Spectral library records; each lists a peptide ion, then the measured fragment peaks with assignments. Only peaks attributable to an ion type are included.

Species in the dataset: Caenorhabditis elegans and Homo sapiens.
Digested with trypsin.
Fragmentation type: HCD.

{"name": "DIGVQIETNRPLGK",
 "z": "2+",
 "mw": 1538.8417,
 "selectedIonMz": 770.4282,
 "peak_list": [[129.102,32,"y1-18"],[147.113,7,"y1"],[157.097,17,"internal GV"],[201.123,69,"a2"],[204.134,11,"y2"],[214.155,7,"internal QI-28"],[228.134,9,"internal VQ"],[229.118,43,"b2"],[242.150,10,"internal QI"],[285.156,23,"internal GVQ"],[286.140,100,"b3"],[357.213,23,"a4"],[385.208,27,"b4"],[414.269,13,"y4"],[513.266,11,"b5"],[569.816,7,"y10-17^2"],[578.325,7,"y10^2"],[656.370,10,"y12^2"],[684.413,7,"y6"],[785.464,31,"y7"],[896.492,8,"y8-18"],[914.504,71,"y8"],[1027.589,76,"y9"],[1137.629,10,"y10-18"],[1138.624,17,"y10-17"],[1155.648,65,"y10"],[1311.737,19,"y12"]]}
ID confidence: 99%